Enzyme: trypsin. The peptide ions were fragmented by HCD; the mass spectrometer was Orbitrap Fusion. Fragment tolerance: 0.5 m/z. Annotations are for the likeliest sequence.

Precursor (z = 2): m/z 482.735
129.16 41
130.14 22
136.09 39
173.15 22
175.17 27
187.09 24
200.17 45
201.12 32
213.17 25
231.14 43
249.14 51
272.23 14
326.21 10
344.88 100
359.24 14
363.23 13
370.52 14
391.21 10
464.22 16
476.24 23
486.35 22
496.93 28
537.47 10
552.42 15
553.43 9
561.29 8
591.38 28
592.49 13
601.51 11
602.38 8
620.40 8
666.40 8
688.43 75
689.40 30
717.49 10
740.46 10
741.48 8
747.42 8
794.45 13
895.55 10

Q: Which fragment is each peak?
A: 363.23 is y3 +SEK, 476.24 is y4 +L, 591.38 is y5 +D, 688.43 is y6 +P, 344.88 is y6^2, 602.38 is b5, 129.16 is y1-18, 249.14 is a2, 592.49 is y5+i

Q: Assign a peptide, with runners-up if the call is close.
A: EFPDLSEK - 99%

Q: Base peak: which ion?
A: The annotation at m/z 344.88 is y6^2, which stands for the last 6 residues (PDLSEK), charge 2+.

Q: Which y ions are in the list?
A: y3, y4, y5 and y6.

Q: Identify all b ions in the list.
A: b5.

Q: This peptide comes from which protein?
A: Centrosome-associated protein ALMS1 (Alms1, Q8K4E0), residues 1008 to 1015.